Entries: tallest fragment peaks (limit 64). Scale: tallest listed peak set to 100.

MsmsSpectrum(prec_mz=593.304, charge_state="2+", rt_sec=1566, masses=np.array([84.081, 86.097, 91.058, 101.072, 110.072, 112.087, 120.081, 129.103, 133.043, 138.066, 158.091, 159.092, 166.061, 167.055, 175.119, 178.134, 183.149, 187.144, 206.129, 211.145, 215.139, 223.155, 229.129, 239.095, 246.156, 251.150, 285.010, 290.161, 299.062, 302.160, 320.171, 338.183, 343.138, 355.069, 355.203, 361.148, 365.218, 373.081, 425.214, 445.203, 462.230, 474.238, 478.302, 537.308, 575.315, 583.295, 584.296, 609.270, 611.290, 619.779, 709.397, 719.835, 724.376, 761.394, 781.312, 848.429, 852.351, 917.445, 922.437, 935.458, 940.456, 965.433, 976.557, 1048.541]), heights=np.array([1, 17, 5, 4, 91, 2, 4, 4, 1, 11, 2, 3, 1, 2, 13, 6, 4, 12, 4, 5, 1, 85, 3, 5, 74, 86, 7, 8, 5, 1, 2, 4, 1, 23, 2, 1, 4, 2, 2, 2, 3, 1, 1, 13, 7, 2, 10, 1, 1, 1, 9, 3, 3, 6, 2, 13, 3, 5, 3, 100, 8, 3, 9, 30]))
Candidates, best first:
  HLSSWLTDAR (99%)
Molecular formula: C52H80N16O16
Calculated mass: 1184.5938 Da
Share of listed intensity explained: 79%
Cleavages seen: 8 of 9
Source protein: Ras-related protein Rab-14 (RAB14, P61106)
Precursor neutral mass: 1184.593 Da
Assigned peaks: 935.458 y8+, 110.072 imm(H), 251.150 b2+, 223.155 a2+, 246.156 y2+, 1048.541 y9+, 86.097 imm(L/I), 175.119 y1+, 848.429 y7+, 187.144 LT-CO internal, 584.296 parent-H2O++, 940.456 b8+, 575.315 y5+, 761.394 y6+, 917.445 y8-H2O+, 338.183 b3+, 462.230 y4+, 922.437 b8-H2O+, 229.129 y2-NH3+, 724.376 b6+, 159.092 imm(W), 425.214 b4+, 445.203 y4-NH3+, 320.171 b3-H2O+, 112.087 imm(R-NH3), 583.295 a5+, 158.091 y1-NH3+, 474.238 LSSW internal, 343.138 SSW-H2O internal, 215.139 LT internal, 361.148 SSW internal, 611.290 b5+

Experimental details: Biological source: Homo sapiens. Conditions of this sample: run type: fraction series; strain: Hep3B; material: cells; health: hepatocellular carcinoma; method: Q Exactive, data-dependent LC-MS/MS; fraction: fraction 11. Note that fragmentation was by HCD.